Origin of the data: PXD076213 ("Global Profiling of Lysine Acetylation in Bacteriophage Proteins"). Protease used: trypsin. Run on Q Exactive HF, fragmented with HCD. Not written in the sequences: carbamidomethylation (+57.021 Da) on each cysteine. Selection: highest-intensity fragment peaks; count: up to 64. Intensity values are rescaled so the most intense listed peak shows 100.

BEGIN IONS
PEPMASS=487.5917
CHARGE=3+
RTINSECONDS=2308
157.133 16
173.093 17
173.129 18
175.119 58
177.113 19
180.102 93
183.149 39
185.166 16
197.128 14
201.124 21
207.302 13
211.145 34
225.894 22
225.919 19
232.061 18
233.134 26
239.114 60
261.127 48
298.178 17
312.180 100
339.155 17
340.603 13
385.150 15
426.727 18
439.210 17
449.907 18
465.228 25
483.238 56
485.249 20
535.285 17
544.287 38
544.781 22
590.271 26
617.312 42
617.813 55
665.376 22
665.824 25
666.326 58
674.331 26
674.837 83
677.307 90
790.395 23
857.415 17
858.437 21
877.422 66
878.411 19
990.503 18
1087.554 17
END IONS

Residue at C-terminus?
Arginine, i.e. R.

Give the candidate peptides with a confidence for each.
* LM[Oxidation]LPLSLSYDHR (firm)

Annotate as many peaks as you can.
175.119 → y1
197.128 → b2-CH4SO
233.134 → a2
261.127 → b2
298.178 → internal PLS
312.180 → y2
339.155 → y5++
439.210 → y7++
535.285 → y9-H2O++
544.287 → y9++
590.271 → y4
665.824 → y11-NH3++
674.331 → y11++
677.307 → y5
790.395 → y6
877.422 → y7
990.503 → y8
1087.554 → y9

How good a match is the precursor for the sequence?
Computed m/z 487.5904, giving +2.7 ppm error.